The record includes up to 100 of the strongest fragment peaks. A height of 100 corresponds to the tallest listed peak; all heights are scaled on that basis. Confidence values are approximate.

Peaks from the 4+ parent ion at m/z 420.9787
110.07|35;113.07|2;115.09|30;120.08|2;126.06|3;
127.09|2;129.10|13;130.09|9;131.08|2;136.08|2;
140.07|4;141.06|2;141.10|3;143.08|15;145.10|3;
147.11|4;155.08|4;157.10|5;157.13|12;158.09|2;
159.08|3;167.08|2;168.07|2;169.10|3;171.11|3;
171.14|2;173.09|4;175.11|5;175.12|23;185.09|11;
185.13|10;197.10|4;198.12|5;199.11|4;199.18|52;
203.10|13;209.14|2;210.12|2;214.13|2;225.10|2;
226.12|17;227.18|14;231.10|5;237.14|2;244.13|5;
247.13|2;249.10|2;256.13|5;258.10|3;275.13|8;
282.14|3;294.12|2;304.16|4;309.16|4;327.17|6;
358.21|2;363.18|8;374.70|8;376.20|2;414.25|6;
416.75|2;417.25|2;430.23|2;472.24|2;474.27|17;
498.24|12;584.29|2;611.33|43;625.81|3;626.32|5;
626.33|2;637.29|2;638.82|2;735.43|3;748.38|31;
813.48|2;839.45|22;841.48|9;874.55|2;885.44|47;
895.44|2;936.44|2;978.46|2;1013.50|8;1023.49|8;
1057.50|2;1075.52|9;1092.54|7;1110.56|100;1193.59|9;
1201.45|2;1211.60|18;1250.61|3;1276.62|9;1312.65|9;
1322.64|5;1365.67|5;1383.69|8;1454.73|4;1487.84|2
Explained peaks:
ion	m/z
imm. H	110.07
internal-AA-CO	115.09
internal-AA	143.08
internal-AT-CO	145.10
internal-AT-H2O	155.08
internal-LA-CO	157.13
y1-NH3	158.09
internal-VA	171.11
internal-AT	173.09
internal-TT-CO	175.11
y1	175.12
internal-TT-H2O	185.09
internal-LA	185.13
internal-PQ-CO	198.12
internal-TP	199.11
a2	199.18
internal-TT	203.10
internal-HV-CO	209.14
internal-PQ	226.12
b2	227.18
internal-HV	237.14
internal-AAT	244.13
internal-HH-CO	247.13
internal-HH	275.13
y2	304.16
internal-TPQ-H2O	309.16
internal-TPQ	327.17
internal-PQH	363.18
y6++	374.70
y4	474.27
y5	611.33
y6	748.38
y7	885.44
y8	1013.50
y9-H2O	1092.54
y9	1110.56
y10-H2O	1193.59
y10	1211.60
y11	1312.65
y12-H2O	1365.67
y12	1383.69
y13	1454.73
First choice: LLAATTPQHHHVAER
Probability correct: 99%
Chemical formula: C73H117N25O21; Precursor error: +0.1 ppm; Share of listed intensity explained: 73%; Backbone bonds with an ion: 12 of 14; Measured neutral mass: 1679.886 Da; Peptide ends: one end was not made by the enzyme; Residues whose order the peaks leave open: V12-A13

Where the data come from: Species in the dataset: Spodoptera frugiperda and Trichoplusia ni. Sample details: strain: Sf21; material: cells; extract: tryptic peptides, high pH reversed-phase prefractionated; method: MaxQuant Andromeda peak list, HCD FTMS. Enzymatic digestion was performed using trypsin. Peaks come from MaxQuant's processed lists, in which most multiply charged fragments are given as 1+.